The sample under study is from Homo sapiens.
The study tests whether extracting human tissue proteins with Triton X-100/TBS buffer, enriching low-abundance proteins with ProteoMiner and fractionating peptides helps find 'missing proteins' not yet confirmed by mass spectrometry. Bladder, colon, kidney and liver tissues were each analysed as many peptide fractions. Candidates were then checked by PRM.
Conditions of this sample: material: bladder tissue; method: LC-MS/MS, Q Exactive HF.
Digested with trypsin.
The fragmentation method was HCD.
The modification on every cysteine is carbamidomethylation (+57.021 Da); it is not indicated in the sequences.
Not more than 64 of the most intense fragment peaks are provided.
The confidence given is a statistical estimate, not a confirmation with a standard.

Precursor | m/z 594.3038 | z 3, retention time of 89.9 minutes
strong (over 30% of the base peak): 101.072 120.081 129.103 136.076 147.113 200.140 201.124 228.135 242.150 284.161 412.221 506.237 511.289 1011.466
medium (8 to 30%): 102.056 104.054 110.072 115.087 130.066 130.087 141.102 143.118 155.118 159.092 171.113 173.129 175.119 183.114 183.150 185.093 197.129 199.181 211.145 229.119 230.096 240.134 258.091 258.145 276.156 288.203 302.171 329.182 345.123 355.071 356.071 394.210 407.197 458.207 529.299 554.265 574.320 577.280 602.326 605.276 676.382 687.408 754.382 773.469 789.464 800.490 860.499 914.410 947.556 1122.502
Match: NITTVLQPCSLFMEK
Confidence: 0.99
Modified residues: only the fixed ones | Cleavages seen: 10 of 14
Fragment matches: immonium Q at 101.072 | immonium E at 102.056 | immonium M at 104.054 | immonium F at 120.081 | y1-H2O at 129.103 | y1-NH3 at 130.087 | y1 at 147.113 | internal TV-CO at 173.129 | internal TV-H2O at 183.114 | a2 at 200.140 | internal TV at 201.124 | b2 at 228.135 | internal PC-CO at 230.096 | internal LQ at 242.150 | internal PC at 258.091 | y2-H2O at 258.145 | y2 at 276.156 | internal TTV-H2O at 284.161 | internal TTV at 302.171 | b3 at 329.182 | internal PCS at 345.123 | y3 at 407.197 | b4-H2O at 412.221 | internal PCSL at 458.207 | y8^2+ at 506.237 | b5-H2O at 511.289 | b5 at 529.299 | y4 at 554.265 | internal PCSLF at 605.276 | y6 at 754.382 | y7 at 914.410 | y8 at 1011.466 | y9-NH3 at 1122.502